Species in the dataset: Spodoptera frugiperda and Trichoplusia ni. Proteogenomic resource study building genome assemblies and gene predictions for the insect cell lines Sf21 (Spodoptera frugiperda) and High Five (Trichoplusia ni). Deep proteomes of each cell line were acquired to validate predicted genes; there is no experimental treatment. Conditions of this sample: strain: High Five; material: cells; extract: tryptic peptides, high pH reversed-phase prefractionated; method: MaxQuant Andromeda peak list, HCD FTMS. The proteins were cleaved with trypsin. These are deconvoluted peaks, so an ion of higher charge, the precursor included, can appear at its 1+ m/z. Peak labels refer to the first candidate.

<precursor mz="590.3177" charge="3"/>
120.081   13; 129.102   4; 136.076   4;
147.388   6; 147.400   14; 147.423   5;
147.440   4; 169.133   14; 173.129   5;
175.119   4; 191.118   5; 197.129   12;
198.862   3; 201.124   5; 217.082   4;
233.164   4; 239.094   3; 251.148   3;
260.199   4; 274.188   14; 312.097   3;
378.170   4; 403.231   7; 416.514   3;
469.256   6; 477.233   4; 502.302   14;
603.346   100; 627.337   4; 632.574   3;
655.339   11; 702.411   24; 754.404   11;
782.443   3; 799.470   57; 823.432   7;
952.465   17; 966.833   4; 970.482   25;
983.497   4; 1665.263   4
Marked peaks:
y1: 175.119
y2: 274.188
y3: 403.231
y4: 502.302
y5: 603.346
y6: 702.411
y7: 799.470
b4: 469.256
b5: 655.339
b6: 754.404
b8: 970.482
y7-NH3: 782.443
b7-H2O: 823.432
b8-H2O: 952.465
a2: 191.118
a5: 627.337
int. PV-CO: 169.133
int. VT-CO: 173.129
int. PV: 197.129
int. VT: 201.124
int. SE: 217.082
F immonium: 120.081
Top hit: AFIHWVSEPVTVEVR
Confidence in the match: 99%
PTMs: none
Formula: C83H125N21O22
Calculated monoisotopic mass: 1767.9308 Da
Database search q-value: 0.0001
From protein: Probable glutamine--tRNA ligase (LOC113508384, A0A7E5X451)
Species: Trichoplusia ni
Neutral mass: 1767.931 Da